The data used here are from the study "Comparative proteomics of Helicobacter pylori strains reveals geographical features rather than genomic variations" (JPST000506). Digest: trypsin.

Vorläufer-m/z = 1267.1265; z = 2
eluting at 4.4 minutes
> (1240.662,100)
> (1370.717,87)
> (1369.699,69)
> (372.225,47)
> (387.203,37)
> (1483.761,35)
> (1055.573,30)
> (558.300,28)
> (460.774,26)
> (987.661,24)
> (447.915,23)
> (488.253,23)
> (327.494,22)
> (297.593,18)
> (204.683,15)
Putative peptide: SLWMFEEQIEPATALTQWPQK
Certainty: 90%
Modified residues: none | Elemental formula: C117H173N27O34S | Precursor error: +1.0 ppm | Intensity explained: 48% | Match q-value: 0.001 | From protein: 4Fe-4S binding protein (porD, G5EAS0) | Protein's organism: Helicobacter pylori | Neutral mass: 2532.238 Da
Matched peaks: 372.225 y3+; 558.300 y4+; 1240.662 y11+; 1369.699 y12+; 387.203 b3+